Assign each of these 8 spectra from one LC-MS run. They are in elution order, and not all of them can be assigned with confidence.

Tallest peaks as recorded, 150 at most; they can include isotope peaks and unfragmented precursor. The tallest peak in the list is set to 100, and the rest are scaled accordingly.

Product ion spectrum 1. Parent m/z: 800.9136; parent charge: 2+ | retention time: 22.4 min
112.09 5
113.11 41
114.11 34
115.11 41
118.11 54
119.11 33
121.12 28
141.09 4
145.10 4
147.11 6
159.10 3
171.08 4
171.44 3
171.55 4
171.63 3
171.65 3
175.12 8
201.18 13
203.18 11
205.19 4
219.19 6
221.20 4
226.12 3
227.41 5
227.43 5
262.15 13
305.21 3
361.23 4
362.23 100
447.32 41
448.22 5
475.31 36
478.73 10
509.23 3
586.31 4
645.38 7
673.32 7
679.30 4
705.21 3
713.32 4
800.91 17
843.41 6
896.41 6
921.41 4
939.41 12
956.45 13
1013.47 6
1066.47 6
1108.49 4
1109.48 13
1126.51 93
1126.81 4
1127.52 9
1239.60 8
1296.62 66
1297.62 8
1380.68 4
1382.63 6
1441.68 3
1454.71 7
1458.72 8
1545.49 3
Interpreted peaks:
ion	m/z
y1	175.12
y2	262.15
y4	448.22
y6	673.32
y8	843.41
y9	956.45
y9(2+)	478.73
y10	1013.47
y11	1126.51
y12	1239.60
b1	362.23
b2	475.31
b4	645.38
y7-17	713.32
y9-17	939.41
y11-18	1108.49
y11-17	1109.48
a2	447.32
prec(2+)	800.91
P[Oxidation]G internal	171.08
PQ internal	226.12
Imm-R-17	112.09
tag reporter	113.11
tag reporter	114.11
tag reporter	115.11
tag reporter	118.11
tag reporter	119.11
tag reporter	121.12
y11 iso1	1127.52
ID: [iTRAQ8plex]-GLP[Oxidation]GP[Oxidation]P[Oxidation]GPQGESR [75%]

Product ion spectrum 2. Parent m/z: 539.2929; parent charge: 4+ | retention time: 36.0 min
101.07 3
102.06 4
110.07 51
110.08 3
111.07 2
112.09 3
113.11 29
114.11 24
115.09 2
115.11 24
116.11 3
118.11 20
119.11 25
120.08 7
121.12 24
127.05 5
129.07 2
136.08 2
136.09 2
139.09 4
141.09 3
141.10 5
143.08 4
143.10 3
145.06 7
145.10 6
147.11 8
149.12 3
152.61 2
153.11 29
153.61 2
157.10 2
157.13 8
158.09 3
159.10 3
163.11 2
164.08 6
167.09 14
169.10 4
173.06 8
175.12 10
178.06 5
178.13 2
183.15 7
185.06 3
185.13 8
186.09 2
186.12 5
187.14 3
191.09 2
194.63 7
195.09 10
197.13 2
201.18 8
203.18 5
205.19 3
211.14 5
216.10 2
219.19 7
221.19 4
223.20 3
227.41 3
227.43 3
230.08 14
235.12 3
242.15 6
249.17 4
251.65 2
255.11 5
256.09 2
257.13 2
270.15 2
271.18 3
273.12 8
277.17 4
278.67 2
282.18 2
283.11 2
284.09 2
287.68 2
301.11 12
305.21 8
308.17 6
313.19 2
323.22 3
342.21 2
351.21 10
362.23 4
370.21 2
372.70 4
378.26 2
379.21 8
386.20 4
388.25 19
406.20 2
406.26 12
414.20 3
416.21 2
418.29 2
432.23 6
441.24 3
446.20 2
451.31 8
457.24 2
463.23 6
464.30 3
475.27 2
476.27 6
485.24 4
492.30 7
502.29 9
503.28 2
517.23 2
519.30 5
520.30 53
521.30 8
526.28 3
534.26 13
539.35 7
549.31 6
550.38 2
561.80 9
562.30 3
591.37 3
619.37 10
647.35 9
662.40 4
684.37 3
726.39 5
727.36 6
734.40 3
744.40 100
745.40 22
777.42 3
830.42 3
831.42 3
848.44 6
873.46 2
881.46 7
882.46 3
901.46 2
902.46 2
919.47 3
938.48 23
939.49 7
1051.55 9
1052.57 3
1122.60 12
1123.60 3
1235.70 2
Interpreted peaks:
ion	m/z
y1	175.12
y4	406.20
y5	463.23
y6	534.26
y7	647.35
y8	744.40
y8(2+)	372.70
y9	881.46
y9(2+)	441.24
y10	938.48
y11	1051.55
y11(2+)	526.28
y12	1122.60
y12(2+)	561.80
y13	1235.70
b1	406.26
b2	520.30
b3	619.37
b4	734.40
b6	848.44
b7	919.47
y1-17	158.09
y4-17(2+)	195.09
y5-17	446.20
y6-17	517.23
y8-18	726.39
y8-17	727.36
y9-18(2+)	432.23
b2-18	502.29
b2-17	503.28
b6-18	830.42
b6-17	831.42
b7-18	901.46
a1	378.26
a2	492.30
a3	591.37
GA-28 internal	101.07
GS-18 internal	127.05
GA internal	129.07
GS internal	145.06
AI-28 internal	157.13
N[Deamidated]G internal	173.06
PL-28 internal	183.15
AI internal	185.13
GGA internal	186.09
PL internal	211.14
AGS internal	216.10
N[Deamidated]GG internal	230.08
HP internal	235.12
GAI internal	242.15
AGSG internal	273.12
PLA internal	282.18
N[Deamidated]GGA internal	301.11
LGH internal	308.17
GAIA internal	313.19
ALGH internal	379.21
Imm-H	110.07
Imm-R-17	112.09
tag reporter	113.11
tag reporter	114.11
tag reporter	115.11
tag reporter	116.11
tag reporter	118.11
tag reporter	119.11
tag reporter	121.12
Imm-H iso1	111.07
b2 iso1	521.30
y12(2+) iso1	562.30
y8 iso1	745.40
y9 iso1	882.46
b7-18 iso1	902.46
y10 iso1	939.49
y12 iso1	1123.60
ID: [iTRAQ8plex]-TNVN[Deamidated]GGAIALGHPLAGSGSR [98%]
Modified residues: an iTRAQ 8-plex tag on the N-terminus and deamidation on N4
Chemical formula: C84[13C]7H152N29[15N]O30
Precursor mass error: -3.3 ppm
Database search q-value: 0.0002

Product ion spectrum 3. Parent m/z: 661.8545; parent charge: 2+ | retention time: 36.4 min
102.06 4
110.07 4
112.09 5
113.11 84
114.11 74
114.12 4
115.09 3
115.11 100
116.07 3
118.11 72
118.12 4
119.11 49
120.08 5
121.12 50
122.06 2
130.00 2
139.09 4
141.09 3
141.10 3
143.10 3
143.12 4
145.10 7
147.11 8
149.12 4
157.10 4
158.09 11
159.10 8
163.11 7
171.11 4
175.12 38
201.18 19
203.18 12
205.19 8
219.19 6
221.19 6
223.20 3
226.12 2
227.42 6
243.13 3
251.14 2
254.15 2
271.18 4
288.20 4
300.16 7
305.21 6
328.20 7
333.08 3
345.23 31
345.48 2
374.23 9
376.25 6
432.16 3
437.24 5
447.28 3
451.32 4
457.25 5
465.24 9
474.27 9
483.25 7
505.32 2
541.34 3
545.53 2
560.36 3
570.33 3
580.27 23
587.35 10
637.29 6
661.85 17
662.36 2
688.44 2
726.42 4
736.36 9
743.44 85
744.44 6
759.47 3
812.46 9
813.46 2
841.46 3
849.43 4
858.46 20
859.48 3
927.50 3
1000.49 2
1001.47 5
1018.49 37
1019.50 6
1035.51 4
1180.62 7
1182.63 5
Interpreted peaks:
ion	m/z
y1	175.12
y2	288.20
y3	345.23
y4	474.27
y5	587.35
y7	743.44
y8	858.46
b1	465.24
b2	580.27
b3	637.29
b4	736.36
b5	849.43
b7	1035.51
y1-17	158.09
y2-17	271.18
y3-17	328.20
y4-17	457.25
y5-17	570.33
y7-17	726.42
b7-17	1018.49
a1	437.24
prec(2+)	661.85
GI-28 internal	143.12
GV internal	157.10
GI internal	171.11
LE internal	243.13
LEG internal	300.16
Imm-E	102.06
Imm-R-17	112.09
cleaved tag	305.21
tag reporter	113.11
tag reporter	114.11
tag reporter	114.12
tag reporter	115.11
tag reporter	118.11
tag reporter	118.12
tag reporter	119.11
tag reporter	121.12
prec(2+) iso1	662.36
y7 iso1	744.44
ID: [iTRAQ8plex]-C[Carbamidomethyl]N[Deamidated]GVLEGIR [99%]
Modified residues: an iTRAQ 8-plex tag on the N-terminus, carbamidomethylation on C1 and deamidation on N2
Chemical formula: C48[13C]7H95N16[15N]O18S
Precursor mass error: -1.7 ppm
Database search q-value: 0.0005

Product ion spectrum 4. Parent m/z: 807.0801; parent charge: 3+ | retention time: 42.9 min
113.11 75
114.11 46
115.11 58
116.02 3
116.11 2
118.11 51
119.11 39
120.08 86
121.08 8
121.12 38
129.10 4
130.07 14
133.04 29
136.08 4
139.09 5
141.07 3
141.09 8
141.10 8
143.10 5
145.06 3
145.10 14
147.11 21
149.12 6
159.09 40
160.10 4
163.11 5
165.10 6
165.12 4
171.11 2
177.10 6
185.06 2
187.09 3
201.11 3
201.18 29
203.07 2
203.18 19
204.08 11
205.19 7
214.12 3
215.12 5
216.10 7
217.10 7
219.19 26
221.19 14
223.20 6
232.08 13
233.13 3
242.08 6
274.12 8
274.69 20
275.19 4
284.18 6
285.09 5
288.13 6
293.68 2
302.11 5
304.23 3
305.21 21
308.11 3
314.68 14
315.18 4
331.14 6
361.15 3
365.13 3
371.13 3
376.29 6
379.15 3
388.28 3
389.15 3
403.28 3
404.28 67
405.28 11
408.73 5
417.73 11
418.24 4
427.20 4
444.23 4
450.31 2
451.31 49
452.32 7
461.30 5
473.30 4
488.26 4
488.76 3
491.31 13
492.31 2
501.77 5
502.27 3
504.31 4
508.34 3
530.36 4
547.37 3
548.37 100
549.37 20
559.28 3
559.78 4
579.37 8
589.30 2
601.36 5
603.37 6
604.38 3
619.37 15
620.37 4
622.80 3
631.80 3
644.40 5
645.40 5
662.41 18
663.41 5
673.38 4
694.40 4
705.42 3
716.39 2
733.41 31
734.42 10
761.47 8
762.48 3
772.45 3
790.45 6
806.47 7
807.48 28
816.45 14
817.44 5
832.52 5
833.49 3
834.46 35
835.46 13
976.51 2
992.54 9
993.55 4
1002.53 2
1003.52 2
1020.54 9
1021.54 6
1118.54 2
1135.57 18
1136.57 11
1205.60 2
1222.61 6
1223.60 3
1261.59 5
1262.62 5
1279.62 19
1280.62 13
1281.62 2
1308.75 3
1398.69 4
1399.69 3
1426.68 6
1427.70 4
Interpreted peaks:
ion	m/z
y1	451.31
y2	548.37
y2(2+)	274.69
y3	662.41
y4	761.47
y5	832.52
y6	992.54
y10	1398.69
b1	404.28
b2	491.31
b3	619.37
b4	733.41
b5	834.46
b6	1020.54
b7	1135.57
b8	1222.61
b9	1279.62
b10	1426.68
y2-18	530.36
y3-18	644.40
y6-17(2+)	488.26
b2-18	473.30
b3-18	601.36
b4-17	716.39
b5-18	816.45
b6-18	1002.53
b6-17	1003.52
b7-17	1118.54
b9-18	1261.59
a1	376.29
a4	705.42
a5	806.47
SG internal	145.06
AV internal	171.11
DS-18 internal	185.06
DS internal	203.07
C[Carbamidomethyl]A-28 internal	204.08
VN internal	214.12
SQ internal	216.10
C[Carbamidomethyl]A internal	232.08
WD-28 internal	274.12
TW internal	288.13
WD internal	302.11
FC[Carbamidomethyl] internal	308.11
C[Carbamidomethyl]AV internal	331.14
GFC[Carbamidomethyl] internal	365.13
WDS-18 internal	371.13
WDS internal	389.15
Imm-C(cam)	133.04
Imm-W	159.09
tag reporter	113.11
tag reporter	114.11
tag reporter	115.11
tag reporter	116.11
tag reporter	118.11
tag reporter	119.11
tag reporter	121.12
Imm-W iso1	160.10
y2(2+) iso1	275.19
b1 iso1	405.28
y1 iso1	452.32
y6-17(2+) iso1	488.76
b2 iso1	492.31
y2 iso1	549.37
b3 iso1	620.37
y3-18 iso1	645.40
y3 iso1	663.41
b4 iso1	734.42
y4 iso1	762.48
b5 iso1	835.46
y6 iso1	993.55
b6 iso1	1021.54
b7 iso1	1136.57
b9 iso1	1280.62
b9 iso2	1281.62
y10 iso1	1399.69
ID: [iTRAQ8plex]-VSQNTWDSGFC[Carbamidomethyl]AVNPK[iTRAQ8plex] isolated at M+1 [99%]
Modified residues: an iTRAQ 8-plex tag on the N-terminus, carbamidomethylation on C11 and an iTRAQ 8-plex tag on K16
Chemical formula: C92[13C]14H164N28[15N]2O32S
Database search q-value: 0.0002

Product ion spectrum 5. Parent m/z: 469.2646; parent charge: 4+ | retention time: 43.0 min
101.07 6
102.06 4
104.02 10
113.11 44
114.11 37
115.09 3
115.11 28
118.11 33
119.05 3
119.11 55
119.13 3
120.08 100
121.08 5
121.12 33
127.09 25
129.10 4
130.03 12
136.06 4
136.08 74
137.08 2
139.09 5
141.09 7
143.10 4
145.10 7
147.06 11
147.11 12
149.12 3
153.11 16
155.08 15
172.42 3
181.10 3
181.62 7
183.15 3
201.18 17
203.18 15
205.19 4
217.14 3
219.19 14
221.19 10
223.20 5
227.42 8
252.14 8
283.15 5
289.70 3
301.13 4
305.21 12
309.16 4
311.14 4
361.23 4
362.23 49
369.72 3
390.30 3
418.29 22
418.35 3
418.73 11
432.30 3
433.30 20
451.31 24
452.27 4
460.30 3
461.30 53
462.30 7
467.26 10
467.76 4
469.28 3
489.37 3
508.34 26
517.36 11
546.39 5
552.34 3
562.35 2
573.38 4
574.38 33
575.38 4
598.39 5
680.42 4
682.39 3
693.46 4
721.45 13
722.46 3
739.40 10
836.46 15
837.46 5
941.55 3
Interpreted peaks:
ion	m/z
y1	451.31
y2	508.34
y3	682.39
y4	739.40
y5	836.46
y5(2+)	418.73
y6(2+)	467.26
b1	362.23
b2	461.30
b3	574.38
b4	721.45
a2	433.30
a3	546.39
a4	693.46
GP-28 internal	127.09
GP internal	155.08
Imm-Y	136.08
cleaved tag	305.21
tag reporter	113.11
tag reporter	114.11
tag reporter	115.11
tag reporter	118.11
tag reporter	119.11
tag reporter	121.12
Imm-Y iso1	137.08
b2 iso1	462.30
y6(2+) iso1	467.76
b3 iso1	575.38
b4 iso1	722.46
y5 iso1	837.46
ID: [iTRAQ8plex]-GVLFYGPPGC[Propionamide]GK[iTRAQ8plex] [90%]
Modified residues: an iTRAQ 8-plex tag on the N-terminus, propionamide on C10 and an iTRAQ 8-plex tag on K12
Chemical formula: C73[13C]14H136N20[15N]2O21S
Precursor mass error: -4.7 ppm
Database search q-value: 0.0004

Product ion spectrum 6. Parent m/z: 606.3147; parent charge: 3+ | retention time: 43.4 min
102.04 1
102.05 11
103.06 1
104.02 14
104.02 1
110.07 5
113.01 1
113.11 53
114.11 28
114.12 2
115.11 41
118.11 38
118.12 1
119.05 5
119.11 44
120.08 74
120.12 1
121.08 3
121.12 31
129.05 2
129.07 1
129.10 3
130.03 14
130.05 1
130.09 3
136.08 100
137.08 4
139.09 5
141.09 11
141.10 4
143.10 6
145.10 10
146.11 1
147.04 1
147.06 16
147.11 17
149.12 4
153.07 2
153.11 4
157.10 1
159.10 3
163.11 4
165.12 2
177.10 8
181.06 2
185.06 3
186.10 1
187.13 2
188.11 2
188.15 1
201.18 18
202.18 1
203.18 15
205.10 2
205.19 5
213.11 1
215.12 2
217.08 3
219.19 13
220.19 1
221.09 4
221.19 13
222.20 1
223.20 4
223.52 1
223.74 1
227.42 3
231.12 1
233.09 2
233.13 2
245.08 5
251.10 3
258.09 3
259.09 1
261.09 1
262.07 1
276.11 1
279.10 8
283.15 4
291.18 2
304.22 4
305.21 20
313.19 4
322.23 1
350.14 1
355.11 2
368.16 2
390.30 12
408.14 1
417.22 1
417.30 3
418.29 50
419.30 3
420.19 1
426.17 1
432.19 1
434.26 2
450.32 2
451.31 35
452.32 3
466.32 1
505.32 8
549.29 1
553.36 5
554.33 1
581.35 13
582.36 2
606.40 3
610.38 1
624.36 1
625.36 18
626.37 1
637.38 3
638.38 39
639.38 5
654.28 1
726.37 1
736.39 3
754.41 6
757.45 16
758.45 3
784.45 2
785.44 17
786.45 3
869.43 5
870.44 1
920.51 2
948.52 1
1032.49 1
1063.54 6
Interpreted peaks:
ion	m/z
y1	451.31
y2	625.36
y2(2+)	313.19
y3	754.41
y4	869.43
y5	1032.49
b1	418.29
b2	581.35
b3	638.38
b4	785.44
b5	948.52
b6	1063.54
y3-18	736.39
a1	390.30
a2	553.36
a3	610.38
a4	757.45
a5	920.51
GF-28 internal	177.10
GF internal	205.10
DE-28 internal	217.08
YG internal	221.09
DE internal	245.08
YD-28 internal	251.10
YD internal	279.10
YGF internal	368.16
Imm-E	102.05
Imm-Y	136.08
cleaved tag	305.21
tag reporter	113.11
tag reporter	114.11
tag reporter	114.12
tag reporter	115.11
tag reporter	118.11
tag reporter	118.12
tag reporter	119.11
tag reporter	120.12
tag reporter	121.12
Imm-Y iso1	137.08
b1 iso1	419.30
y1 iso1	452.32
b2 iso1	582.36
y2 iso1	626.37
b3 iso1	639.38
a4 iso1	758.45
b4 iso1	786.45
y4 iso1	870.44
ID: [iTRAQ8plex]-IYGFYDEC[Propionamide]K[iTRAQ8plex] [90%]
Modified residues: an iTRAQ 8-plex tag on the N-terminus, propionamide on C8 and an iTRAQ 8-plex tag on K9
Chemical formula: C70[13C]14H125N17[15N]2O23S
Precursor mass error: -5.7 ppm
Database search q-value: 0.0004

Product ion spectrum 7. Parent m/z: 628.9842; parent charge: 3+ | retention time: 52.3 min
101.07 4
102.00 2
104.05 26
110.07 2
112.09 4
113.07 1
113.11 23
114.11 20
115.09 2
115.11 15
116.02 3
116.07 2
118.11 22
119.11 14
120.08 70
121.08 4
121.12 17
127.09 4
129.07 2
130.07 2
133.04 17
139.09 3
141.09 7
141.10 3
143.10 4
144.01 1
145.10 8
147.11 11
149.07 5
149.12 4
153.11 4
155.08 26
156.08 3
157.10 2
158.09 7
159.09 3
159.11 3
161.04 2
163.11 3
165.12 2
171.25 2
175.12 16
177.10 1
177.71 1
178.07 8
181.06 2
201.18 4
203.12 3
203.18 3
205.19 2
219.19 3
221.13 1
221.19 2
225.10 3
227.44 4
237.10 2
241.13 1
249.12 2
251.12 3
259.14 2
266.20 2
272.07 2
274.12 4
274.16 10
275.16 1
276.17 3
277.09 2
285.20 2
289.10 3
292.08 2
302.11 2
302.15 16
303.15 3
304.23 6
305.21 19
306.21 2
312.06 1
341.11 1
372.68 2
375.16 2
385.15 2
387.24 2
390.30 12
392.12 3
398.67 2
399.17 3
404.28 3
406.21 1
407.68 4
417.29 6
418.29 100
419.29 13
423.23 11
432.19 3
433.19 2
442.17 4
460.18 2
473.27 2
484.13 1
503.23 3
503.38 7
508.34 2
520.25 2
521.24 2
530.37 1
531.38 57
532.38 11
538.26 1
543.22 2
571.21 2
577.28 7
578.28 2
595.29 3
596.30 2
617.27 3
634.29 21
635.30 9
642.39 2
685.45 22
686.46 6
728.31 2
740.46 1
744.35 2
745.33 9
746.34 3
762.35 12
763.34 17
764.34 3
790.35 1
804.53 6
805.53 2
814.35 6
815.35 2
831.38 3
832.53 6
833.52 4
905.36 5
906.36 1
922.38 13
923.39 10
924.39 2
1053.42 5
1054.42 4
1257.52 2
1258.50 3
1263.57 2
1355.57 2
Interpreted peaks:
ion	m/z
y1	175.12
y2	276.17
y3	423.23
y4	520.25
y5	577.28
y6	634.29
y7	762.35
y8	922.38
y9	1053.42
y11	1257.52
b1	418.29
b2	531.38
b4	685.45
b5	832.53
y1-17	158.09
y2-17	259.14
y3-17	406.21
y3-18(2+)	203.12
y4-17	503.23
y6-17	617.27
y7-18	744.35
y7-17	745.33
y7-18(2+)	372.68
y8-17	905.36
a1	390.30
a2	503.38
a5	804.53
PG-28 internal	127.09
PG internal	155.08
FT-28 internal	221.13
FT internal	249.12
C[Carbamidomethyl]Q internal	289.10
MC[Carbamidomethyl] internal	292.08
GD[Dehydrated]F internal	302.11
PGF internal	302.15
PGFM internal	433.19
Imm-Q	101.07
Imm-M	104.05
Imm-R-17	112.09
Imm-C(cam)	133.04
tag reporter	113.11
tag reporter	114.11
tag reporter	115.11
tag reporter	118.11
tag reporter	119.11
tag reporter	121.12
PG internal iso1	156.08
PGF internal iso1	303.15
b1 iso1	419.29
b2 iso1	532.38
y5 iso1	578.28
y6 iso1	635.30
b4 iso1	686.46
y7-17 iso1	746.34
a5 iso1	805.53
y8-17 iso1	906.36
y8 iso1	923.39
y8 iso2	924.39
y9 iso1	1054.42
ID: [iTRAQ8plex]-IIPGFMC[Carbamidomethyl]QGGD[Dehydrated]FTR [90%]
Modified residues: an iTRAQ 8-plex tag on the N-terminus, carbamidomethylation on C7 and dehydration on D11
Chemical formula: C77[13C]7H129N22[15N]O22S2
Precursor mass error: -1.1 ppm
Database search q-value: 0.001

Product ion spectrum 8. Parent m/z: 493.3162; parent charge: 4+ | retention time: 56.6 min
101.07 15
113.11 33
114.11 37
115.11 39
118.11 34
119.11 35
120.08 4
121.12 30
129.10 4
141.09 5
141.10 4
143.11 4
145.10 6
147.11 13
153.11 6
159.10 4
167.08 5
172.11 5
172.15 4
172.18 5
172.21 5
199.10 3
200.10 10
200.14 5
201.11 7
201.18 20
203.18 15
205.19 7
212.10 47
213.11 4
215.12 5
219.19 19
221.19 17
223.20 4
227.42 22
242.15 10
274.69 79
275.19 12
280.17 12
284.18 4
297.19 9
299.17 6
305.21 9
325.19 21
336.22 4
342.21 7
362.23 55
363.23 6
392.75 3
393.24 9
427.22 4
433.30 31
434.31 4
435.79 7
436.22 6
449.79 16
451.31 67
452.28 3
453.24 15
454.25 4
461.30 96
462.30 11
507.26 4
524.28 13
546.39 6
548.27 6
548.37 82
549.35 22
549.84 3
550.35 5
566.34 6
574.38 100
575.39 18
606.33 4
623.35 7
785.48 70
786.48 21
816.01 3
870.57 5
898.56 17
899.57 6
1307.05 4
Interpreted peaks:
ion	m/z
y1	451.31
y2	548.37
y2(2+)	274.69
b1	362.23
b2	461.30
b3	574.38
b5	785.48
b6	898.56
a2	433.30
a3	546.39
a6	870.57
QA internal	200.10
PN internal	212.10
IQ internal	242.15
NIQA internal	427.22
PNIQ internal	453.24
PNIQA internal	524.28
Imm-Q	101.07
cleaved tag	305.21
tag reporter	113.11
tag reporter	114.11
tag reporter	115.11
tag reporter	118.11
tag reporter	119.11
tag reporter	121.12
y2(2+) iso1	275.19
b1 iso1	363.23
a2 iso1	434.31
b2 iso1	462.30
b3 iso1	575.39
b5 iso1	786.48
b6 iso1	899.57
ID: [iTRAQ8plex]-GVLPNIQAVLLPK[iTRAQ8plex] [99%]
Modified residues: an iTRAQ 8-plex tag on the N-terminus and an iTRAQ 8-plex tag on K13
Chemical formula: C78[13C]14H160N22[15N]2O22
Precursor mass error: -9.8 ppm
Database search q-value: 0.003

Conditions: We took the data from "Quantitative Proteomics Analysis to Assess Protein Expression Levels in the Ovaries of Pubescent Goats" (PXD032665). The sample material stems from Capra hircus. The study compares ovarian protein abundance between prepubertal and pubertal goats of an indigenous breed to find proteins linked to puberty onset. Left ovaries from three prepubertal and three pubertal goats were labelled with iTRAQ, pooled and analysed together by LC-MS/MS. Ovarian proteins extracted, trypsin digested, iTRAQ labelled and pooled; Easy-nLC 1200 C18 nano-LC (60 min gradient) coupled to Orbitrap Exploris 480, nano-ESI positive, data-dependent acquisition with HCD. Recorded for this sample: strain: Anhui white goat; material: ovary; itraq mix: prepubertal and pubertal ovaries. Proteins were cut into peptides with trypsin.